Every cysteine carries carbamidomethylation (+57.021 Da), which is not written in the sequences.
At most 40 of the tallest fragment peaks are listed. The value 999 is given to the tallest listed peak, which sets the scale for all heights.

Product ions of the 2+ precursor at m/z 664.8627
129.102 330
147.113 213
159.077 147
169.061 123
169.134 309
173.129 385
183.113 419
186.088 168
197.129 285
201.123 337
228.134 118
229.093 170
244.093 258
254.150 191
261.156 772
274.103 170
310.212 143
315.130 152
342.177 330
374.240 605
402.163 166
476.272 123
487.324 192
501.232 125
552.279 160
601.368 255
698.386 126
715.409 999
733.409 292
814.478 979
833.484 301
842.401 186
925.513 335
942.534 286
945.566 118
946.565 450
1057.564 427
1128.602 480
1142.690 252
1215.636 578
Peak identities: 147.113 y1+; 261.156 y2+; 374.240 y3+; 487.324 y4+; 601.368 y5+; 715.409 y6+; 814.478 y7+; 942.534 y8+; 1057.564 y9+; 1128.602 y10+; 1215.636 y11+; 201.123 b2+; 842.401 b8+; 129.102 y1-H2O+; 698.386 y6-NH3+; 925.513 y8-NH3+; 183.113 b2-H2O+; 254.150 b3-H2O+; 173.129 a2+; 159.077 int SA; 228.134 int QV; 229.093 int NN; 244.093 int DQ; 274.103 int SAD; 315.130 int ADQ; 342.177 int QVN; 402.163 int SADQ
Best candidate: ISADQVNNILNK
Confidence: 0.99
Elemental formula: C56H97N17O20
Monoisotopic mass: 1327.7096 Da
Precursor error: +1.0 ppm
Intensity explained: 77%
Source protein: Acetate kinase (ackA, A0A0B7H073)
Location: 258-269
Measured neutral mass: 1327.711 Da
Stretches of unproven order: none

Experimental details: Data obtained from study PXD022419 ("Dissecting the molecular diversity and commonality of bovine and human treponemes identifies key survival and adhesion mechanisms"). Experimental condition: organism: Treponema phagedenis; material: cell pellet. Proteins were cut into peptides with trypsin. Acquisition was done on Q Exactive.